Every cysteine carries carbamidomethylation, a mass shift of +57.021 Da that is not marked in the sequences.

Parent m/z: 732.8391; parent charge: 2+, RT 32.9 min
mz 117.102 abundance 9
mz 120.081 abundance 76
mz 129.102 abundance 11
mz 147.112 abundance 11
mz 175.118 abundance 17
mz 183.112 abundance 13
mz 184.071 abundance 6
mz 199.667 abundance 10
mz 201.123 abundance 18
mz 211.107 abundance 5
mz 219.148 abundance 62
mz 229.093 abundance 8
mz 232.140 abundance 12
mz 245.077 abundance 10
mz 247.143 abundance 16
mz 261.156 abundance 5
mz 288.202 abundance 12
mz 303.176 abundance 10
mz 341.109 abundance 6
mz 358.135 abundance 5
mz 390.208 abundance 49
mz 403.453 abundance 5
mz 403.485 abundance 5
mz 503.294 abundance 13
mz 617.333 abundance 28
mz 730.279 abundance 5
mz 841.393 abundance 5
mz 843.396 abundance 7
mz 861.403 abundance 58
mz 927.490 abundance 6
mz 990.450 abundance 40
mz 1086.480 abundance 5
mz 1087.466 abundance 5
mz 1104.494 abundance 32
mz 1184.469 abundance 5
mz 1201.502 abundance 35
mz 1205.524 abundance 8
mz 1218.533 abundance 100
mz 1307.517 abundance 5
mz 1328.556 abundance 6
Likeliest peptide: FVNNEEDNISAGR
Posterior probability: 0.99
Chemical formula: C60H93N19O24
Bonds covered: 10 of 12
Species: Schistosoma mansoni
Order taken from the database: F1-V2, E6-D7
Matched peaks:
mz 117.102 abundance 9 annotation unassigned
mz 120.081 abundance 76 annotation imm. F
mz 129.102 abundance 11 annotation unassigned
mz 147.112 abundance 11 annotation unassigned
mz 175.118 abundance 17 annotation y1+
mz 183.112 abundance 13 annotation int. IS-H2O
mz 184.071 abundance 6 annotation unassigned
mz 199.667 abundance 10 annotation unassigned
mz 201.123 abundance 18 annotation int. IS
mz 211.107 abundance 5 annotation unassigned
mz 219.148 abundance 62 annotation a2+
mz 229.093 abundance 8 annotation int. NN
mz 232.140 abundance 12 annotation y2+
mz 245.077 abundance 10 annotation int. ED
mz 247.143 abundance 16 annotation b2+
mz 261.156 abundance 5 annotation unassigned
mz 288.202 abundance 12 annotation unassigned
mz 303.176 abundance 10 annotation y3+
mz 341.109 abundance 6 annotation unassigned
mz 358.135 abundance 5 annotation int. NNE
mz 390.208 abundance 49 annotation y4+
mz 403.453 abundance 5 annotation unassigned
mz 403.485 abundance 5 annotation unassigned
mz 503.294 abundance 13 annotation y5+
mz 617.333 abundance 28 annotation y6+
mz 730.279 abundance 5 annotation unassigned
mz 841.393 abundance 5 annotation unassigned
mz 843.396 abundance 7 annotation y8-H2O+
mz 861.403 abundance 58 annotation y8+
mz 927.490 abundance 6 annotation unassigned
mz 990.450 abundance 40 annotation y9+
mz 1086.480 abundance 5 annotation y10-H2O+
mz 1087.466 abundance 5 annotation y10-NH3+
mz 1104.494 abundance 32 annotation y10+
mz 1184.469 abundance 5 annotation unassigned
mz 1201.502 abundance 35 annotation y11-NH3+
mz 1205.524 abundance 8 annotation unassigned
mz 1218.533 abundance 100 annotation y11+
mz 1307.517 abundance 5 annotation unassigned
mz 1328.556 abundance 6 annotation unassigned

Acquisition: The sample derives from Schistosoma mansoni. Conditions of this sample: material: esophageal fragment of adult worm; time: adult, 45 days after mouse infection. The protease used was trypsin. The instrument was Q Exactive HF.